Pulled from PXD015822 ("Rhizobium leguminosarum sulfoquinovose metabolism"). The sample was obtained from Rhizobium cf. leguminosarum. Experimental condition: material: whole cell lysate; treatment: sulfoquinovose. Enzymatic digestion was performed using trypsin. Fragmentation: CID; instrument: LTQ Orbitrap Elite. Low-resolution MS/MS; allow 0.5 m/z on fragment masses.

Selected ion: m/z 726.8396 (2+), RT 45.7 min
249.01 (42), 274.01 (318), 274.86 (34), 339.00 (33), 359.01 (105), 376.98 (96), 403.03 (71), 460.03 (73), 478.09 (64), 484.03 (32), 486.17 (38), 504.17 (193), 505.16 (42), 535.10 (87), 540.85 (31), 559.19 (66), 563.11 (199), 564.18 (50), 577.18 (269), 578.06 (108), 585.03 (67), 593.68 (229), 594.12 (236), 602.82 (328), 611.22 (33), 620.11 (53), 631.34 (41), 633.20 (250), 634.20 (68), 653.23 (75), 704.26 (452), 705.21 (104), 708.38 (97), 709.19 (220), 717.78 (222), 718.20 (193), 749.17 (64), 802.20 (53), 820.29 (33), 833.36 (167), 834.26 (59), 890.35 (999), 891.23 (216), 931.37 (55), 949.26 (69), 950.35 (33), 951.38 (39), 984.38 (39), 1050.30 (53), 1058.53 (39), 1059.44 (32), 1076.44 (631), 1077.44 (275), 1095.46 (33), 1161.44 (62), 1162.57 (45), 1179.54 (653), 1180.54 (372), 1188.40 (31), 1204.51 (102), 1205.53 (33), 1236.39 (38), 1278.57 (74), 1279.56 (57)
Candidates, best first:
1. FTQWGEAETEVR (confidence 0.99)
Mods: none | Formula: C64H93N17O22 | Calculated monoisotopic mass: 1451.6681 Da | Error: -2.4 ppm | Bonds covered: 11 of 11 | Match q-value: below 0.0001 | Measured neutral mass: 1451.665 Da
Identified fragments: y(2) 274.01; y(3) 403.03; y(4) 504.17; y(5) 633.20; y(6) 704.26; y(7) 833.36; y(8) 890.35; y(9) 1076.44; y(10) 1204.51; y(10)(2+) 602.82; y(11)(2+) 653.23; b(2) 249.01; b(3) 376.98; b(4) 563.11; b(5) 620.11; b(6) 749.17; b(7) 820.29; b(8) 949.26; b(9) 1050.30; b(10) 1179.54; b(11) 1278.57; y(4)-18 486.17; y(9)-18 1058.53; y(10)-18(2+) 593.68; b(3)-18 359.01; b(7)-18 802.20; b(8)-18 931.37; b(10)-18 1161.44; a(4) 535.10; precursor-18(2+) 717.78; y(4) M+1 505.16; b(4) M+1 564.18; y(5) M+1 634.20; y(6) M+1 705.21; y(7) M+1 834.26; y(8) M+1 891.23; b(8) M+1 950.35; y(9) M+1 1077.44; b(10)-18 M+1 1162.57; b(10) M+1 1180.54; y(10) M+1 1205.53; b(11) M+1 1279.56